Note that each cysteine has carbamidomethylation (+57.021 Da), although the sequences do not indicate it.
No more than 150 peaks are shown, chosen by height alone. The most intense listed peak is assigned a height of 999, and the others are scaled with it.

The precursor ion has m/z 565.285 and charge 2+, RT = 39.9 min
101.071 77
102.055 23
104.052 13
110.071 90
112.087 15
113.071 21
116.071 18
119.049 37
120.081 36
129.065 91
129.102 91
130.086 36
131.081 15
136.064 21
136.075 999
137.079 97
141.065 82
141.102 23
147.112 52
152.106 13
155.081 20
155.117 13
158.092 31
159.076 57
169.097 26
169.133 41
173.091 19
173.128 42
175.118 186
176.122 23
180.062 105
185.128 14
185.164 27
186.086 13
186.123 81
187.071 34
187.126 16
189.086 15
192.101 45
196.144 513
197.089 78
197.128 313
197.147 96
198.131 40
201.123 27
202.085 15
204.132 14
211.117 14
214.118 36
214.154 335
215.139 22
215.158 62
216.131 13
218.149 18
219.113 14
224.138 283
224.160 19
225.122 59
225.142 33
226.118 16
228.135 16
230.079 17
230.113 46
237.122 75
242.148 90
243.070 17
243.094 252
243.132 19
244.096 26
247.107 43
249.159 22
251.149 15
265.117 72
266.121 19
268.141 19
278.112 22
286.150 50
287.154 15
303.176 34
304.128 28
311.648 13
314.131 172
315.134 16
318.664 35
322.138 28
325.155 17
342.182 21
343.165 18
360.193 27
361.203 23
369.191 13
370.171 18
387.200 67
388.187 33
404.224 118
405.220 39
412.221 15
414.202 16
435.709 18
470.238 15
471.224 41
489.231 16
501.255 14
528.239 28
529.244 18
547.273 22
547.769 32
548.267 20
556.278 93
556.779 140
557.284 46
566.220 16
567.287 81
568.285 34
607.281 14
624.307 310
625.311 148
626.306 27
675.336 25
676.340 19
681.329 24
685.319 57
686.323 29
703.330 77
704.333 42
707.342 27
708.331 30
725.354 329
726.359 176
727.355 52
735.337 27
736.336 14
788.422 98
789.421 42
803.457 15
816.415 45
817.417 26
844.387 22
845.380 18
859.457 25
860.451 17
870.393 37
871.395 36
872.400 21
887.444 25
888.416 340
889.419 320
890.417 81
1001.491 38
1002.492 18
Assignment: QLYTGYTQR [very strong, 99%]
Modified residues: none
Elemental formula: C50H76N14O16
Theoretical neutral mass: 1128.5564 Da
Intensity explained: 53%
Bonds covered: 8 of 8
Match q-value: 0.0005
Order taken from the database: none
Explained peaks: a1 101.071, immonium R-NH3 112.087, internal TG-CO 131.081, immonium Y 136.075, immonium Y iso1 137.079, internal TG-H2O 141.065, y1-NH3 158.092, internal TG 159.076, y1 175.118, y1 iso1 176.122, a2 214.154, a2 iso1 215.158, b2-H2O 224.138, b2-NH3 225.122, b2-H2O iso1 225.142, internal TQ 230.113, internal YT-CO 237.122, b2 242.148, internal YT-H2O 247.107, internal YT 265.117, internal YT iso1 266.121, y2-NH3 286.150, y2-NH3 iso1 287.154, y2 303.176, internal YTG-H2O 304.128, internal YTG 322.138, b3-H2O 387.200, b3-NH3 388.187, y3 404.224, y7-H2O^2+ 435.709, b4-NH3 489.231, y8^2+ 501.255, p-H2O^2+ 556.278, y4 567.287, y4 iso1 568.285, y5-NH3 607.281, y5 624.307, y5 iso1 625.311, y6-H2O 707.342, b6-H2O 708.331, y6 725.354, y6 iso1 726.359, y7 888.416, y7 iso1 889.419, y7 iso2 890.417

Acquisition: Protein digestion was performed with trypsin. Fragment spectra were generated by HCD and measured on Q Exactive.